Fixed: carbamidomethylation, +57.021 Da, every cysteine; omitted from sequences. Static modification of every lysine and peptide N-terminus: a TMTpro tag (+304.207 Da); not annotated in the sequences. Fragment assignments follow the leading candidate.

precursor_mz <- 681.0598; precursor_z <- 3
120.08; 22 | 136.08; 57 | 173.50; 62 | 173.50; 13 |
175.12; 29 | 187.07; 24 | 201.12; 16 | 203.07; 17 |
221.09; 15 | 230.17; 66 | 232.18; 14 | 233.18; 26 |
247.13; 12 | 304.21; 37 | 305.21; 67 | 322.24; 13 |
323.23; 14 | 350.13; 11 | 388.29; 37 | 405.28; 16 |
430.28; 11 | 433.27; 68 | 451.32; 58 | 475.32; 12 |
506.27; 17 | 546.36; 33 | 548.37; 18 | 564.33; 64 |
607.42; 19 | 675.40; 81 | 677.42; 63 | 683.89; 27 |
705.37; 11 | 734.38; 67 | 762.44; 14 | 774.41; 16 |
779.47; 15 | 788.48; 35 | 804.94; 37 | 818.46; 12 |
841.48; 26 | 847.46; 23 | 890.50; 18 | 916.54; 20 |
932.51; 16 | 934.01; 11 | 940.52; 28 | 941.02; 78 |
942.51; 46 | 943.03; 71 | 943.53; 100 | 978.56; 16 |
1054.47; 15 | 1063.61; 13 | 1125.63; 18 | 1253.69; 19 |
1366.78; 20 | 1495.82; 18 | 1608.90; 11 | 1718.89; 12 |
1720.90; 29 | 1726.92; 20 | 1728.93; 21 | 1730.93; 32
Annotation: 120.08 -> F immonium | 304.21 -> y2(2+) | 305.21 -> whole tag | 405.28 -> a1 | 433.27 -> b1 | 451.32 -> y1 | 546.36 -> b2 | 607.42 -> y2 | 675.40 -> b3 | 683.89 -> y9(2+) | 762.44 -> y4-17 | 779.47 -> y4 | 788.48 -> b4 | 890.50 -> y5-17 | 916.54 -> b5 | 978.56 -> y6 | 1063.61 -> b6 | 1125.63 -> y7 | 1253.69 -> y8 | 1366.78 -> y9 | 1495.82 -> y10 | 1608.90 -> y11
Sequence: QIEIQFAQGDRK
Match confidence: 99%
Other possibilities: none
Precursor mass error: -1.8 ppm
Matched intensity: 33%
Observed mass: 2040.158 Da

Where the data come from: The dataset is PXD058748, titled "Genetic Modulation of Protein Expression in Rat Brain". Species sampled: Rattus norvegicus. Proteins were subjected to digestion with trypsin. Setup: Orbitrap Fusion, HCD.